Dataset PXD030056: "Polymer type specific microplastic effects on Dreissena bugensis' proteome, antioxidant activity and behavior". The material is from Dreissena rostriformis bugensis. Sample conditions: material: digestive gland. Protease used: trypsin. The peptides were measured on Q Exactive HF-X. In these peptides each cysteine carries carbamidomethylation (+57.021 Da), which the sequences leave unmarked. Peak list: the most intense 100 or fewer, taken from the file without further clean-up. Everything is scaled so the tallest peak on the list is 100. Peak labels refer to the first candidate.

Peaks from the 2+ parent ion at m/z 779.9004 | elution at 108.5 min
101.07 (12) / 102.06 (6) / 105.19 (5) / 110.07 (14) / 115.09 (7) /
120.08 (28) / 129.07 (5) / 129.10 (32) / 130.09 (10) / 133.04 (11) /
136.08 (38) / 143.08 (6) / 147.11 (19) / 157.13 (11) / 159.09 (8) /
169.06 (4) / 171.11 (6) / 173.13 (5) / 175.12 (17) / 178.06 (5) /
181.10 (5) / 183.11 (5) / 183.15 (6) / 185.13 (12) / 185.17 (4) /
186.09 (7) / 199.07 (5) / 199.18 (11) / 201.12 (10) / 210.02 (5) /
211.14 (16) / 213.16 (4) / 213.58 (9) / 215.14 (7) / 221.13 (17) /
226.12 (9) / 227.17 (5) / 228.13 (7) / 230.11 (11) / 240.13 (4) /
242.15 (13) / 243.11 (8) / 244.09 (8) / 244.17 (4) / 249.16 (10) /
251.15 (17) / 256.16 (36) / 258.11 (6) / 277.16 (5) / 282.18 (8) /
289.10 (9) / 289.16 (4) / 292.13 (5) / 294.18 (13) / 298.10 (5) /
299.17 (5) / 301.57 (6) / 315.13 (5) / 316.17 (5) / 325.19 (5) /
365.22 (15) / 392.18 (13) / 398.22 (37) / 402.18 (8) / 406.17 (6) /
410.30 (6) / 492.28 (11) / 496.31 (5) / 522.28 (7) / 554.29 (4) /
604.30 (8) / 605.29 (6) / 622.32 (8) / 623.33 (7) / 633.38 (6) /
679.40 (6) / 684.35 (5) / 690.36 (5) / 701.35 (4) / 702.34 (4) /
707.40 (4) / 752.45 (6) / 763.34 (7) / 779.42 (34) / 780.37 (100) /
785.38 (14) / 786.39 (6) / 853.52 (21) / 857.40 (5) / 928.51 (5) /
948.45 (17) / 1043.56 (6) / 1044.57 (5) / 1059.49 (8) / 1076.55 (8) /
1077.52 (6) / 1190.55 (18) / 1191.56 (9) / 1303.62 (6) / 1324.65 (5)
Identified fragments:
* 147.11 = y1 +K
* 294.18 = y2 +F
* 365.22 = y3 +A
* 622.32 = y5 +QE
* 785.38 = y6 +Y
* 948.45 = y7 +Y
* 1190.55 = y9 +NQ
* 1303.62 = y10 +L
* 143.08 = b2 +AA
* 256.16 = b3 +L
* 129.10 = y1-H2O
* 130.09 = y1-NH3
* 277.16 = y2-NH3
* 605.29 = y5-NH3
* 115.09 = a2
* 406.17 = NQY internal
* 101.07 = imm Q
* 102.06 = imm E
* 120.08 = imm F
* 136.08 = imm Y
* 786.39 = y6 iso1
* 1191.56 = y9 iso1
Leading candidate: AALLNQYYQEAFK (almost certain)
Elemental formula: C73H107N17O21 | Calculated mass: 1557.7827 Da | Precursor error: +2.2 ppm | Matched intensity: 30% | Precursor neutral mass: 1557.786 Da